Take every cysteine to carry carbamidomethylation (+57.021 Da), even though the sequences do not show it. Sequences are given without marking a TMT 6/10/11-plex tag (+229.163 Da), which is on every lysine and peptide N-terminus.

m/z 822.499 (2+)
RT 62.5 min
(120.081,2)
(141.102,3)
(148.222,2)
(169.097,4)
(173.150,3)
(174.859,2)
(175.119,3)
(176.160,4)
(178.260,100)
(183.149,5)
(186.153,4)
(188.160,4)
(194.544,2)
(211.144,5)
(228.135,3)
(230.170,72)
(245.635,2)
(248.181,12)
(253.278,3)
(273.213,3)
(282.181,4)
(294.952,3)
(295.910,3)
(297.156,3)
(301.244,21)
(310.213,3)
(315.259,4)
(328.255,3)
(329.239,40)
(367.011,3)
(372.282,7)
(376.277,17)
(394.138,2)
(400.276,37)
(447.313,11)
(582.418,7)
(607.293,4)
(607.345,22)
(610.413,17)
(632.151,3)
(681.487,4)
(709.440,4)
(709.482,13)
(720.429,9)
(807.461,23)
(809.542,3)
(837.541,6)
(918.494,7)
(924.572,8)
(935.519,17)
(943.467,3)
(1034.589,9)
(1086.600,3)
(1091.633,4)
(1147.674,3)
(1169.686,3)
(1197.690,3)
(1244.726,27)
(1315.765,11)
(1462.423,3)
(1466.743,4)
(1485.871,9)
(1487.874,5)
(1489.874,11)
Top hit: VAPLVQSLCAK 99%
Elemental formula: C68[13C]8H132N16[15N]2O19S | Calculated mass: 1642.9846 Da | Backbone bonds with an ion: 10 of 10 | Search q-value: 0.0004 | Precursor neutral mass: 1642.983 Da | Residues whose order the peaks leave open: none
Interpreted peaks:
internal-AP-CO 141.102
internal-AP 169.097
internal-PL-CO 183.149
internal-PL 211.144
internal-VQ 228.135
tag ion 230.170
internal-APL 282.181
a1 301.244
internal-PLV 310.213
b1 329.239
a2 372.282
y1 376.277
b2 400.276
y2 447.313
a4 582.418
y3 607.345
b4 610.413
a5 681.487
b5 709.482
y4 720.429
y5 807.461
a6 809.542
b6 837.541
y6-NH3 918.494
b7 924.572
y6 935.519
y7 1034.589
y8 1147.674
a9 1169.686
b9 1197.690
y9 1244.726
y10 1315.765

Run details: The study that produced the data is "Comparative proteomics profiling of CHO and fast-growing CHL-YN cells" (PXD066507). The sample was prepared from Cricetulus griseus. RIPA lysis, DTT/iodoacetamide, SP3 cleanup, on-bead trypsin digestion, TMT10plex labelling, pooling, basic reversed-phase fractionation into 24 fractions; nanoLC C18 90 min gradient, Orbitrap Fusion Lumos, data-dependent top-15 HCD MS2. Sample details: tmt channels: CHO-K1-IgG cells, CHL-YN-IgG cells, lung tissue (triplicates); fraction: 23. The proteins had been digested by trypsin. Spectra were recorded on Orbitrap Fusion Lumos using HCD fragmentation.